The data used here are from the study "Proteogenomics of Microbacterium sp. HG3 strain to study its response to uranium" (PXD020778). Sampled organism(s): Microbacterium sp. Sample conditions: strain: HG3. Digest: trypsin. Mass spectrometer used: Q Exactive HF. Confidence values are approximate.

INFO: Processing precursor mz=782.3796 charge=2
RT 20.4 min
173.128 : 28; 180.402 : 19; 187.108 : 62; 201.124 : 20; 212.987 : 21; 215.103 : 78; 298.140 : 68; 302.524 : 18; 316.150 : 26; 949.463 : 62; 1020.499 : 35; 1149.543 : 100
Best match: DVTVEATEEAKSER
Certainty: 0.90
Mods: none
Chemical formula: C63H106N18O28
Mass error: +1.4 ppm
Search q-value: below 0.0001
Observed mass: 1562.745 Da
Order taken from the database: D1-V2, T7-R14
What each peak is:
* 949.463 = y8+
* 1020.499 = y9+
* 1149.543 = y10+
* 215.103 = b2+
* 316.150 = b3+
* 298.140 = b3-H2O+
* 187.108 = a2+
* 173.128 = internal VT-CO
* 201.124 = internal VT